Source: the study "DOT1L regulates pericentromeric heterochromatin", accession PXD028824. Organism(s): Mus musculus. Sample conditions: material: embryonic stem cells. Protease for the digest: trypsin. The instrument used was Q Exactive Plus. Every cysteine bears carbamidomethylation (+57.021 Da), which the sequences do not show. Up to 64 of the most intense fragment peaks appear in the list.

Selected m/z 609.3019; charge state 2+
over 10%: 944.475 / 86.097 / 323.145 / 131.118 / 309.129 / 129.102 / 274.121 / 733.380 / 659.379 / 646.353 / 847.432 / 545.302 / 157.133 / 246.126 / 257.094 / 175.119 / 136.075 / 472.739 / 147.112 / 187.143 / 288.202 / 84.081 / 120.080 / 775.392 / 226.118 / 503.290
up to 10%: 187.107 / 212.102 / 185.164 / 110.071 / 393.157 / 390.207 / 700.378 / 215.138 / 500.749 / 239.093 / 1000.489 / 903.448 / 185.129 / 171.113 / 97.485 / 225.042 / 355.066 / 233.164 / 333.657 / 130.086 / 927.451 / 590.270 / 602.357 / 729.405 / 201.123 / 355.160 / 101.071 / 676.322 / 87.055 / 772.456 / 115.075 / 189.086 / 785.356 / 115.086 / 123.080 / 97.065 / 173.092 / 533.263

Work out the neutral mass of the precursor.
It comes to 1216.589 Da, via (m/z − 1.00728) × 2.

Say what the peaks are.
175.119 is y1; 288.202 is y2; 545.302 is y5; 646.353 is y6; 733.380 is y7; 944.475 is y9; 472.739 is y9^2+; 274.121 is b2; 927.451 is y9-17; 246.126 is a2; 189.086 is internal-ST; 212.102 is internal-PN; 86.097 is imm(L/I); 87.055 is imm(N)

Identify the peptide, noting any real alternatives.
LCPNSTGAEIR - confident

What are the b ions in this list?
b2.

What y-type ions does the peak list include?
y1, y2, y5, y6, y7 and y9.

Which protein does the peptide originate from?
26S proteasome regulatory subunit 7 (Psmc2, P46471), residues 376 to 386.